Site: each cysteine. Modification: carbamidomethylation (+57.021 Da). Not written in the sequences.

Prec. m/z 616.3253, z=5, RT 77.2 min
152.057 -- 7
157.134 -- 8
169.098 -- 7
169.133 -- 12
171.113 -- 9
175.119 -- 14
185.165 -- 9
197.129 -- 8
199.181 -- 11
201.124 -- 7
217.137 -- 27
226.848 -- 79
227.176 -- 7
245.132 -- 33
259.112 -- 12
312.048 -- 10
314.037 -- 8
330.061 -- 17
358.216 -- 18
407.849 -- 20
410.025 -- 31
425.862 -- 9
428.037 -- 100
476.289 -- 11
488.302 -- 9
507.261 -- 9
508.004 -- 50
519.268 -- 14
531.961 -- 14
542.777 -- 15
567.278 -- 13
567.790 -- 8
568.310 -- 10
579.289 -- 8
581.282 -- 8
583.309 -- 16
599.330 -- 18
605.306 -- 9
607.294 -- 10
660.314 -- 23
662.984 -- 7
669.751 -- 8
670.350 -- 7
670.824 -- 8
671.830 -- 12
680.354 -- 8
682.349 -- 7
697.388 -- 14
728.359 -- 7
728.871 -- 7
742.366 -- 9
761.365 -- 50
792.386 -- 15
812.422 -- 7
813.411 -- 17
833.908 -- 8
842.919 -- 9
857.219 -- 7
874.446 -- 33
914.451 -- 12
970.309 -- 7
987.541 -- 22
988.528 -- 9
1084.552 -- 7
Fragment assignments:
m/z 507.261: y10^2
m/z 542.777: y11^2
m/z 599.330: y12^2
m/z 605.306: y6
m/z 697.388: y14^2
m/z 728.359: b12^2
m/z 742.366: y7
m/z 792.386: b13^2
m/z 813.411: y8
m/z 833.908: b14-H2O^2
m/z 842.919: b14^2
m/z 914.451: y9
m/z 988.528: b17-H2O^2
m/z 1084.552: y11
Interpretation: ACELIHQLPHQQQTPVIAVTAHAMAGQK
Chance of being right: 0.90
Not ruled out: nothing close
Elemental formula: C133H217N41O39S2
Calculated mass: 3076.5699 Da
Precursor error: +6.6 ppm
Share of listed intensity explained: 16%
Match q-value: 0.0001
Protein match: Signal transduction histidine-protein kinase BarA (barA, P0AEC7)
Neutral mass: 3076.590 Da
Order taken from the database: A1-Q12, P15-V16, A23-K28

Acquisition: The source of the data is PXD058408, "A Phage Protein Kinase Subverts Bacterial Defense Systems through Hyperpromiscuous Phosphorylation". The sample was sourced from Escherichia coli. Peptides were generated by digestion with trypsin. The fragments were produced by HCD.